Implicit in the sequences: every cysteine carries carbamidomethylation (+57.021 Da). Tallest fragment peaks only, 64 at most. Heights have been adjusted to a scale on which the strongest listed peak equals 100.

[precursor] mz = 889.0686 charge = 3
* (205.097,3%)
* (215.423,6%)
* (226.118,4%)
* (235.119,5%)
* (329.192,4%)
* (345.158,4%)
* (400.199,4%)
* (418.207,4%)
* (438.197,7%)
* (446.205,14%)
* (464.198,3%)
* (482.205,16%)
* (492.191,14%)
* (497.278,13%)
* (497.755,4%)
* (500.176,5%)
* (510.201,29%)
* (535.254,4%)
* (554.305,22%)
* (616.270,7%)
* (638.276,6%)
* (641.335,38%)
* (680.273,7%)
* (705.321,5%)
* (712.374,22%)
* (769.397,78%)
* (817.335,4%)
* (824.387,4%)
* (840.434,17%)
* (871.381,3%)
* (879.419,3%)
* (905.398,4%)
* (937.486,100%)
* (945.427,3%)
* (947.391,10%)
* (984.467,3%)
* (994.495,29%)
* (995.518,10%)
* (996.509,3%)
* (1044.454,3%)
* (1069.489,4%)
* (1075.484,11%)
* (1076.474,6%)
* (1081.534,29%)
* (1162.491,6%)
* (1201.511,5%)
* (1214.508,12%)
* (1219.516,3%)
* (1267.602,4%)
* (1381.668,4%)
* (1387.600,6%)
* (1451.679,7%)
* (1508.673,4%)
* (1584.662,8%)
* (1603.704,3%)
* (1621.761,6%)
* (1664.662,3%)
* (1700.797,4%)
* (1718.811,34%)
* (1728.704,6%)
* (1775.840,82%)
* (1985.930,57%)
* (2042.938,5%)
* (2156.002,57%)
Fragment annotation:
  329.192 y3
  497.278 y5
  554.305 y6
  641.335 y7
  712.374 y8
  769.397 y9
  840.434 y10
  937.486 y11
  994.495 y12
  497.755 y12^2
  1081.534 y13
  1267.602 y15
  1451.679 y17
  1621.761 y19
  1718.811 y20
  1775.840 y21
  1985.930 y23
  2042.938 y24
  2156.002 y25
  205.097 b2
  510.201 b5
  680.273 b7
  947.391 b10
  1044.454 b11
  1214.508 b13
  1584.662 b17
  1728.704 b19
  1700.797 y20-H2O
  879.419 y21-H2O^2
  984.467 y23-H2O^2
  1069.489 y25-H2O^2
  345.158 b4-H2O
  446.205 b5-CH4SO
  492.191 b5-H2O
  616.270 b7-CH4SO
  482.205 a5
  226.118 int GPA
  438.197 int P(+15.99)GPP(+15.99)G
  535.254 int P(+15.99)GPP(+15.99)GP
Matches:
1. GFTGM(+15.99)P(+15.99)GPP(+15.99)GPP(+15.99)GPSGESGPAGASGPAGPR	0.70
Measured neutral mass: 2664.184 Da

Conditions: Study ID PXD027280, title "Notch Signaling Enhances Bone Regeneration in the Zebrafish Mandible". Sample source (organism): Danio rerio. Recorded for this sample: material: regenerating mandible tissue. The protease here was trypsin. Spectra from Q Exactive HF. Peaks come from MaxQuant's processed lists, in which most multiply charged fragments are given as 1+.